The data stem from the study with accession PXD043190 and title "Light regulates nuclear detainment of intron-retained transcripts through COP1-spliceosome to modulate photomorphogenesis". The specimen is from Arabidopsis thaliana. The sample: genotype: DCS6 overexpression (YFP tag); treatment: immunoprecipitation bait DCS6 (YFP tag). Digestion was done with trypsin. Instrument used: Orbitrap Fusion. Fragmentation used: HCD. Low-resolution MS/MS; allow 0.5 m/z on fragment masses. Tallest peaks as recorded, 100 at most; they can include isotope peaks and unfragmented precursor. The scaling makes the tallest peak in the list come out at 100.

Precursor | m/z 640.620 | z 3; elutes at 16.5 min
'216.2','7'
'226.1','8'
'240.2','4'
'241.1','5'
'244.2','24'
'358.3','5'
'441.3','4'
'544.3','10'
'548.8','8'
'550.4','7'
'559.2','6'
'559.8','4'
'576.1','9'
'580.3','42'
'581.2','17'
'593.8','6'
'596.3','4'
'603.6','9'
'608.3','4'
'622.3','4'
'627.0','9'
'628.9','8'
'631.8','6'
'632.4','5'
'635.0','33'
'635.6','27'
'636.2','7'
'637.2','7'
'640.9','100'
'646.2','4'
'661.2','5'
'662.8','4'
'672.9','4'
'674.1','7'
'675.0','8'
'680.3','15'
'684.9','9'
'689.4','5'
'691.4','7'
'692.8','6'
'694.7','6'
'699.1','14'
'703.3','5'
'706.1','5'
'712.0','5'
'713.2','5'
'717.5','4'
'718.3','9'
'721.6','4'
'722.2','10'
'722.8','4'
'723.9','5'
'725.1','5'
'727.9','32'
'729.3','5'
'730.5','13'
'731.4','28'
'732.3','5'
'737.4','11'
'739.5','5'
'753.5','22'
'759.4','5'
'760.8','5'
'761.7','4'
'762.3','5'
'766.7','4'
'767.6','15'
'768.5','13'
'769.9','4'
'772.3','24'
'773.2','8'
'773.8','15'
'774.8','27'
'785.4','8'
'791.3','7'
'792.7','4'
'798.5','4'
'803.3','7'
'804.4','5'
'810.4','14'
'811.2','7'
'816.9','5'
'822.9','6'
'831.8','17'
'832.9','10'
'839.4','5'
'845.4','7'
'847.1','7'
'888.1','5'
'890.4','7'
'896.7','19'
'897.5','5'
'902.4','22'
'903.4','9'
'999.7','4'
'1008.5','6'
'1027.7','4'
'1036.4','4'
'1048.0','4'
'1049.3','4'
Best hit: KEEAESESKGDADGNEPK 0.99
Modified residues: none
Molecular formula: C76H122N22O36
Calculated monoisotopic mass: 1918.8392 Da
Bond coverage: 12 of 17
Fragment matches:
b2-H2O	240.2
y2	244.2
y5	544.3
precursor-H2O+++	635.0
b14++	717.5
y7	730.5
y15++	767.6
b15++	774.8
b7	803.3
b7 13C	804.4
y16++	831.8
y8	845.4
b8	890.4
y17++	896.7
y9	902.4
y9 13C	903.4